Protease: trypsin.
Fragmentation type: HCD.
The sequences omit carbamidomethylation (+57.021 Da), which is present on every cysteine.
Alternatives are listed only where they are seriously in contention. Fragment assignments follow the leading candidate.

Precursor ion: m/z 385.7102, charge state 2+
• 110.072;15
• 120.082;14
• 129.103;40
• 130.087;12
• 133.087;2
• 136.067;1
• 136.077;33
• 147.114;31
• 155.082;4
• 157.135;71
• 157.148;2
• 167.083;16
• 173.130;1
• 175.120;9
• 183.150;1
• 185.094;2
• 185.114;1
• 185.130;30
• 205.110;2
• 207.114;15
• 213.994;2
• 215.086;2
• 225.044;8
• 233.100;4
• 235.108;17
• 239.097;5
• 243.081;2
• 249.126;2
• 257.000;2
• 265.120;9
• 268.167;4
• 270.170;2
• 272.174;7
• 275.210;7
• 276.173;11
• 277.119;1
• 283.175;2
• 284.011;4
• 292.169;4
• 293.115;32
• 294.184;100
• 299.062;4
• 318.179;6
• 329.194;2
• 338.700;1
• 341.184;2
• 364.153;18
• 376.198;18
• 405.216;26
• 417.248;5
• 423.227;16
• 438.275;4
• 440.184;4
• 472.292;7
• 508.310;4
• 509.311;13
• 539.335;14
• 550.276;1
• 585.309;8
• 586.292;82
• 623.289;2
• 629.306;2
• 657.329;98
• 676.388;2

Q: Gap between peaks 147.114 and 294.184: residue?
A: The gap comes to 147.070. The residue that fits is phenylalanine (F), residue mass 147.068.

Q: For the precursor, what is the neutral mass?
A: 769.406 Da, found by subtracting 1.00728 from the m/z and multiplying the difference by 2.

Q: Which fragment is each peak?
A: 147.114 -> y1+ +K | 294.184 -> y2+ +F | 423.227 -> y3+ +E | 586.292 -> y4+ +Y | 657.329 -> y5+ +A | 185.130 -> b2+ +LA | 129.103 -> y1-H2O+ | 130.087 -> y1-NH3+ | 276.173 -> y2-H2O+ | 405.216 -> y3-H2O+ | 157.135 -> a2+ | 207.114 -> AY-CO internal | 235.108 -> AY internal | 249.126 -> EF-CO internal | 265.120 -> YE-CO internal | 277.119 -> EF internal | 293.115 -> YE internal | 364.153 -> AYE internal | 440.184 -> YEF internal | 120.082 -> immonium F | 136.077 -> immonium Y

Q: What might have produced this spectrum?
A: LAYEFK
Certainty: 99%

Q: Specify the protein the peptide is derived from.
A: Poly [ADP-ribose] polymerase tankyrase-2 (TNKS2, Q9H2K2), residues 326 to 331.

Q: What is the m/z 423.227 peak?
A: You are looking at y3+ at m/z 423.227, which corresponds to the last 3 residues (EFK), charge 1+.